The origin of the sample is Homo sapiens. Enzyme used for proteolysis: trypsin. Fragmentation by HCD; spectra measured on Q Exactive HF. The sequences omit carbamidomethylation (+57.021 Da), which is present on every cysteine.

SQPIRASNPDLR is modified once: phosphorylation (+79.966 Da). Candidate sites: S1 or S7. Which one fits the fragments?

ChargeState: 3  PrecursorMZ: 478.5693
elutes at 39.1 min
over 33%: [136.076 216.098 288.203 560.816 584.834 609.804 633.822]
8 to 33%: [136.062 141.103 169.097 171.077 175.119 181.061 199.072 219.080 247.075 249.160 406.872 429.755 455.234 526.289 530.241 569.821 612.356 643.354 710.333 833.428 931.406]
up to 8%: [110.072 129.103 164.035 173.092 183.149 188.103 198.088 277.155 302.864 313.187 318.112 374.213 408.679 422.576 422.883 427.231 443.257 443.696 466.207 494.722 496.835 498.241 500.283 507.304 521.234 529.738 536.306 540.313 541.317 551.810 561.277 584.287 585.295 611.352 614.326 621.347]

Agreement with b2 at 216.098, y9++ at 561.277 and y10++ at 609.804 is found for S7 but not for S1. It is on S7, making the peptide SQPIRAS(+79.97)NPDLR.

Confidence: very high, 99%
Explained peaks: 560.816: y10-H3PO4++; 288.203: y2; 609.804: y10++; 216.098: b2; 175.119: y1; 406.872: y10+++; 199.072: b2-NH3; 188.103: a2; 500.283: y4; 614.326: y5; 198.088: b2-H2O; 561.277: y9++